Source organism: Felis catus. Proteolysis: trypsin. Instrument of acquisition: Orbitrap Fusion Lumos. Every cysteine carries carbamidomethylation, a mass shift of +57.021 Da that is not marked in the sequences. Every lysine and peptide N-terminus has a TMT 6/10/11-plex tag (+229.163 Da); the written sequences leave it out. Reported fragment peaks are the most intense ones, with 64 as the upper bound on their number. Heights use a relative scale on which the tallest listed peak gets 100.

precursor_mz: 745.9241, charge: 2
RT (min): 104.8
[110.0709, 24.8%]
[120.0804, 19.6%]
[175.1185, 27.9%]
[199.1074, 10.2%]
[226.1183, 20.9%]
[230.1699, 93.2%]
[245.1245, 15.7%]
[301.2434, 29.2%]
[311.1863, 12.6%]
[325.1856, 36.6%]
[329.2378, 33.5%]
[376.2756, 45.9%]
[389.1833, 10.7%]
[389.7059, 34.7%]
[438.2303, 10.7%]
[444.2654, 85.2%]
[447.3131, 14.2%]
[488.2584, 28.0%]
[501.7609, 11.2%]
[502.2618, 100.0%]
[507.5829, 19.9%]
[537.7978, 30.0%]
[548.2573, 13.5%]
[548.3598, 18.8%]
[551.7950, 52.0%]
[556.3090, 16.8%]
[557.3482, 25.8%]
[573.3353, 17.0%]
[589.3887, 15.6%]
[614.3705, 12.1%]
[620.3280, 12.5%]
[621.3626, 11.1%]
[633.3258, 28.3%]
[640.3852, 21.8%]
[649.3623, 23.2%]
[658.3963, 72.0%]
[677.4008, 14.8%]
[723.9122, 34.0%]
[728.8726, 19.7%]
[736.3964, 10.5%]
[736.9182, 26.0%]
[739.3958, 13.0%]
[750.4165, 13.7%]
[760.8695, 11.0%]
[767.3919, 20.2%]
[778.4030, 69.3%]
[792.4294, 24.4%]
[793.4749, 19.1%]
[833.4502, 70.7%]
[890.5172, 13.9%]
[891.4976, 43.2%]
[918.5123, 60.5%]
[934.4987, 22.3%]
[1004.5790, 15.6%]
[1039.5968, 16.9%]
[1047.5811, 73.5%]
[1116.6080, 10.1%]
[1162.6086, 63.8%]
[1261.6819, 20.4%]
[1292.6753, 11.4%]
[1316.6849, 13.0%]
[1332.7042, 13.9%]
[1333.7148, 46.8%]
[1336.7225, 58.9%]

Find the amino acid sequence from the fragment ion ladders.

The precursor m/z of 745.9241 at charge 2+ translates to a neutral mass of 1489.834 Da.

Reading the y ions from the C-terminus, with water plus a proton (19.018) as the start:
y1 175.1185: +156.1007 = R
y? 573.3353: +398.2168 = residues left unassigned
y? 736.3964: +163.0611 = Y
y? 833.4502: +97.0538 = P
y? 934.4987: +101.0485 = T
y? 1047.5811: +113.0824 = L/I
y? 1162.6086: +115.0275 = D
MH+ minus the last y ion: 328.23 = V with the terminal +229.16

Take a proton (1.007) as the start and read the b series from the N-terminus:
b1 329.2378: +328.2305 = V with the terminal +229.16
b2 444.2654: +115.0276 = D
b3 557.3482: +113.0828 = L/I
b4 658.3963: +101.0481 = T
b6 918.5123: +260.1160 = a gap that may be L/I + M(+15.99), or P + Y (this step gives no order)
b8 1116.6080: +198.0957 = a gap that may be P + T (this step gives no order)
From the last b ion to the whole peptide (MH+, less water): 356.22 = residues left unassigned

Between the cleavages of b 1116.6080 and y 175.1185, by the precursor mass: 200.12 = a gap that may be L/I + S, or T + V (this step gives no order)

Partial sequence: VDLTPY[198.0957 Da][200.12 Da]R. Leu and Ile weigh the same, so both are written L.

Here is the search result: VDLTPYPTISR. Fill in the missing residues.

198.0957: PT, 198.100 by calculation
200.12: IS, 200.116 by calculation
The whole peptide comes to 1489.834 Da, against 1489.834 measured.

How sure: 99%
Fragment ions:
| m/z | ion |
|---|---|
| 175.1185 | y1 |
| 230.1699 | tag ion |
| 245.1245 | y2-NH3 |
| 301.2434 | a1 |
| 329.2378 | b1 |
| 444.2654 | b2 |
| 556.3090 | y5-NH3 |
| 557.3482 | b3 |
| 573.3353 | y5 |
| 640.3852 | b4-H2O |
| 658.3963 | b4 |
| 736.3964 | y6 |
| 736.9182 | prec-H2O++ |
| 833.4502 | y7 |
| 890.5172 | a6 |
| 918.5123 | b6 |
| 934.4987 | y8 |
| 1047.5811 | y9 |
| 1116.6080 | b8 |
| 1162.6086 | y10 |